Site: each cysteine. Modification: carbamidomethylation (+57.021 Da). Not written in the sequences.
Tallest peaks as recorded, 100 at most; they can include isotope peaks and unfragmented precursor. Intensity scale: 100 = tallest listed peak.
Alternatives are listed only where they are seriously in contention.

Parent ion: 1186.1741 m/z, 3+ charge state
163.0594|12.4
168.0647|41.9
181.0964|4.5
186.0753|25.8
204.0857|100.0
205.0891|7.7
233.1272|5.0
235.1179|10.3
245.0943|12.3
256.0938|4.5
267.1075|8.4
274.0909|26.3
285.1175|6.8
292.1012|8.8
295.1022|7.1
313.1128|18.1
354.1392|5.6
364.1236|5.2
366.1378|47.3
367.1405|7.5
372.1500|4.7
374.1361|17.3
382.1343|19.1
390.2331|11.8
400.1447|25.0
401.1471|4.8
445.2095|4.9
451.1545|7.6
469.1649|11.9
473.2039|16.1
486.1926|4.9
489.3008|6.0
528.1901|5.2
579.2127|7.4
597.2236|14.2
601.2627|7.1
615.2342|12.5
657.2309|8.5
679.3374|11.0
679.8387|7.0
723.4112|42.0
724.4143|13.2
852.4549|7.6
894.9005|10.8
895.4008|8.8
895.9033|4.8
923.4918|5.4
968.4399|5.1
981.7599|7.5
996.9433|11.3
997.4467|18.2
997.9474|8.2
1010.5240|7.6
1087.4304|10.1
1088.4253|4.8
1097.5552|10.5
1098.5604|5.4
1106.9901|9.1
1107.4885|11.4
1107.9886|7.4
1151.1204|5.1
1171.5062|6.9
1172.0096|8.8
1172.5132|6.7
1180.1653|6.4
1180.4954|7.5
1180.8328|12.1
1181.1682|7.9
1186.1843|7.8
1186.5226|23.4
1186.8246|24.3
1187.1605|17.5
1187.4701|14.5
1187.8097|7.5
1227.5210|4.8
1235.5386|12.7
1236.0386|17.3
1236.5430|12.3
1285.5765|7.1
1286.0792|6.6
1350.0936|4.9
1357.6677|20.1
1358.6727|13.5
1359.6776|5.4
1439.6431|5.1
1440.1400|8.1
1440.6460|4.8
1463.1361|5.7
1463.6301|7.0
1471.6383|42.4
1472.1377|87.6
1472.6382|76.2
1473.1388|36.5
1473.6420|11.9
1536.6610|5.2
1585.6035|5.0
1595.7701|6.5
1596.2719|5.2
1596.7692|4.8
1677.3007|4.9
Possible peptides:
  [Gln->pyro-Glu]-QGSGSSQPM[Oxidation]EVQEGYGFGSGDDPYSSAEPHVSGVK	near certain, 99%
Precursor error: -0.1 ppm
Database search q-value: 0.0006
Stretches of unproven order: Q1-S3, S6-Q7, P8-V11, G14-Y15, G18-D22, P23-Y24, P29-H30, S32-K35
Assigned peaks: 256.0938 = b3; 285.1175 = a4; 295.1022 = b4-H2O; 313.1128 = b4; 372.1500 = a5; 374.1361 = internal PM[Oxidation]E; 382.1343 = b5-H2O; 390.2331 = y4; 400.1447 = b5; 401.1471 = b5 iso1; 469.1649 = b6-H2O; 473.2039 = internal PM[Oxidation]EV; 489.3008 = y5; 597.2236 = b7-H2O; 601.2627 = internal PM[Oxidation]EVQ; 615.2342 = b7; 679.3374 = y13 2+; 679.8387 = y13 2+ iso1; 723.4112 = y7; 724.4143 = y7 iso1; 852.4549 = y8; 894.9005 = y18 2+; 895.4008 = y18 2+ iso1; 895.9033 = y18 2+ iso2; 923.4918 = y9; 968.4399 = y19 2+; 996.9433 = y20 2+; 997.4467 = y20 2+ iso1; 997.9474 = y20 2+ iso2; 1010.5240 = y10; 1087.4304 = b11; 1088.4253 = b11 iso1; 1097.5552 = y11; 1098.5604 = y11 iso1; 1106.9901 = y22 2+; 1107.4885 = y22 2+ iso1; 1107.9886 = y22 2+ iso2; 1171.5062 = y23 2+; 1172.0096 = y23 2+ iso1; 1172.5132 = y23 2+ iso2; 1180.1653 = p-H2O 3+; 1180.4954 = p-H2O 3+ iso1; 1180.8328 = p-H2O 3+ iso2; 1181.1682 = p-H2O 3+ iso3; 1235.5386 = y24 2+; 1236.0386 = y24 2+ iso1; 1236.5430 = y24 2+ iso2; 1357.6677 = y13; 1358.6727 = y13 iso1; 1359.6776 = y13 iso2; 1439.6431 = y28-CH4SO 2+; 1440.1400 = y28-CH4SO 2+ iso1; 1440.6460 = y28-CH4SO 2+ iso2; 1463.1361 = y28-NH3 2+; 1463.6301 = y28-NH3 2+ iso1; 1471.6383 = y28 2+; 1472.1377 = y28 2+ iso1; 1472.6382 = y28 2+ iso2; 1473.1388 = y28 2+ iso3

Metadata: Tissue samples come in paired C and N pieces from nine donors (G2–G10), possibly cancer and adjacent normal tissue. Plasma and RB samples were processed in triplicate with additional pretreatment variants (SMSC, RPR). The peptides result from digestion with trypsin. Fragmentation was done with HCD.